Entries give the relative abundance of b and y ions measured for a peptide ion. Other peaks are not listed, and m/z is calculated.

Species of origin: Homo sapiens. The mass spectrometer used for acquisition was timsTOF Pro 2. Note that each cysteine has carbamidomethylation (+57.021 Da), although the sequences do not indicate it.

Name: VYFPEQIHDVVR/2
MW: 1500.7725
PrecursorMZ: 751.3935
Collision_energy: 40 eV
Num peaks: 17
263.139 26 b2
274.187 3 y2
373.256 43 y3
410.207 34 b3
488.283 19 y4
507.260 24 b4
625.342 67 y5
636.303 11 b5
738.426 35 y6
764.361 13 b6
866.484 26 y7
877.445 13 b7
995.527 24 y8
1014.504 3 b8
1092.580 100 y9
1129.531 14 b9
1239.648 13 y10

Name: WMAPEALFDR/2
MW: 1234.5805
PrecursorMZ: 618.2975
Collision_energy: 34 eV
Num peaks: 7
318.127 57 b2
389.164 34 b3
550.298 27 y4
621.336 56 y5
750.378 68 y6
847.431 79 y7
918.468 100 y8

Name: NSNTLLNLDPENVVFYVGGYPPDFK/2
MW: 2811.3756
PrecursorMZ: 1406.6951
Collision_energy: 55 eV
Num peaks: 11
417.173 81 b4
506.261 56 y4
603.314 91 y5
643.341 44 b6
757.384 61 b7
766.377 74 y6
823.398 78 y7
870.468 100 b8
880.420 64 y8
985.495 54 b9
1142.552 23 y10

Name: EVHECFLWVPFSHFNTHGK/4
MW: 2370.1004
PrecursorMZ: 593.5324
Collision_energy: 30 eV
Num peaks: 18
341.193 24 y3
420.709 19 y7 2+
495.220 18 b4
537.759 21 y9 2+
586.286 100 y10 2+
600.779 2 b9 2+
635.820 16 y11 2+
655.250 15 b5
703.352 14 y6
728.860 22 y12 2+
802.319 8 b6
840.411 9 y7
915.403 10 b7
927.443 14 y8
1074.512 4 y9
1084.494 4 b17 2+
1101.482 11 b8
1171.564 11 y10

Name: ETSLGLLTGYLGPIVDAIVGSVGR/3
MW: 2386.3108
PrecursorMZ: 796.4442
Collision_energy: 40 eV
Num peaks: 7
475.262 45 y5
601.319 55 b6
687.415 100 y7
714.403 41 b7
815.451 39 b8
873.479 61 y9
1035.536 55 b10